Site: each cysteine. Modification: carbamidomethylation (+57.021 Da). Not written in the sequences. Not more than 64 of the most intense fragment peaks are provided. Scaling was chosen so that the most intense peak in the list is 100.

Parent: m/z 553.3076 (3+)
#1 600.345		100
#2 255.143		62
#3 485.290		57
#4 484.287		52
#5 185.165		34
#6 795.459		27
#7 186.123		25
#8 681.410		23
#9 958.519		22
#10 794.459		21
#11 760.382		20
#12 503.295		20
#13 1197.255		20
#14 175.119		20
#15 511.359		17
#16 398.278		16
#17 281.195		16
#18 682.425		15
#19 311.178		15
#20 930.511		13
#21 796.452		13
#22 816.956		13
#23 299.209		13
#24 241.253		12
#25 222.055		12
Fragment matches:
mz,ion
175.119,y1 +R
503.295,y4 +SIQ
600.345,y5 +P
760.382,y6 +C
186.123,b2 +GK
299.209,b3 +L
398.278,b4 +V
511.359,b5 +I
485.290,y4-H2O
281.195,b3-H2O
Assignment: GKLVIVSSNCPSIQR
Est. probability: 99%
Also possible: -
Modified residues: only the fixed ones | Precursor error: +1.7 ppm | Matched intensity: 46% | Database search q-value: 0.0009 | Precursor neutral mass: 1656.901 Da | Residues the ladder does not order: G1-K2, V6-N9, S12-Q14

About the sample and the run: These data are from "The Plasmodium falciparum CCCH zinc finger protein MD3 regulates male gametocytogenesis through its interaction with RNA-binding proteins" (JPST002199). Recorded for this sample: organism: Plasmodium falciparum. Proteolysis was carried out with trypsin. How were the ions fragmented? By HCD.